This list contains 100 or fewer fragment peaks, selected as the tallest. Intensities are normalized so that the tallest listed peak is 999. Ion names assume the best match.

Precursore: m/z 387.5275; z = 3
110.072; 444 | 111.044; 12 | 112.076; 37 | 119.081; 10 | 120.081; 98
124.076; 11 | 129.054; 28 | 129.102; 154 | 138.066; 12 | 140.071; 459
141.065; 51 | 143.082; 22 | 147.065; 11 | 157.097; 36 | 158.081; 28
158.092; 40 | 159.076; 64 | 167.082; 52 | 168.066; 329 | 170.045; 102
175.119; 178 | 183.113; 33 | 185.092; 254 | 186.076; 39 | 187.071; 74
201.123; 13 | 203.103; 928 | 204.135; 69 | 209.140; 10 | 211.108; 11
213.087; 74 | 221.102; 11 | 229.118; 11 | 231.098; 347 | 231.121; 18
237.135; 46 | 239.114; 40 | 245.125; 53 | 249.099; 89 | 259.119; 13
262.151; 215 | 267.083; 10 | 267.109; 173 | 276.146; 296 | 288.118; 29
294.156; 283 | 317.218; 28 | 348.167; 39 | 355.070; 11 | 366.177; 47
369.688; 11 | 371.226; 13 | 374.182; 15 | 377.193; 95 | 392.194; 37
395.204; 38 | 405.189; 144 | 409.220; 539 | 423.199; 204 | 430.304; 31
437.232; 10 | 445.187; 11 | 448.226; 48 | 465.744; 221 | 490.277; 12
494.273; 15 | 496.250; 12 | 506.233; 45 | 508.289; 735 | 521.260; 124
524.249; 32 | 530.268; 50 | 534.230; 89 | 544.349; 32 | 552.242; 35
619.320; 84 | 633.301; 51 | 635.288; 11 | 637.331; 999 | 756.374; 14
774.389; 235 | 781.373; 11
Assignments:
mz,ion
637.331,y5
203.103,a2
508.289,y4
409.220,y3
110.072,imm(H)
231.098,b2
294.156,int(GVH)
774.389,y6
465.744,y8(2+)
262.151,y2
423.199,int(EGVH)
175.119,y1
267.109,int(HE)
129.102,int(GV-CO)
521.260,y9-H2O(2+)
120.081,imm(F)
249.099,int(HE-H2O)
619.320,y5-H2O
187.071,int(EG)
213.087,b2-H2O
159.076,int(EG-CO)
245.125,y2-NH3
530.268,y9(2+)
366.177,int(VHE)
237.135,int(VH)
506.233,b5-H2O
158.092,y1-NH3
239.114,int(HE-CO)
348.167,int(VHE-H2O)
392.194,y3-NH3
157.097,int(GV)
524.249,b5
288.118,b3
756.374,y6-H2O
201.123,int(EV-CO)
490.277,y4-H2O
496.250,a5
229.118,int(EV)
211.108,int(EV-H2O)
209.140,int(VH-CO)
437.232,y7(2+)
Possible sequences:
- TEGVHEVFSR: 99%
PTMs: none
Calculated mass: 1159.5622 Da
Precursor mass error: -1.3 ppm
Intensity explained: 73%
Bonds covered: 9 of 9
Source protein: Heat shock protein 105 kDa (HSPH1, Q92598)
Residues: 413-422
Species: Homo sapiens

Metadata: Source organism: Homo sapiens. These are HCD spectra.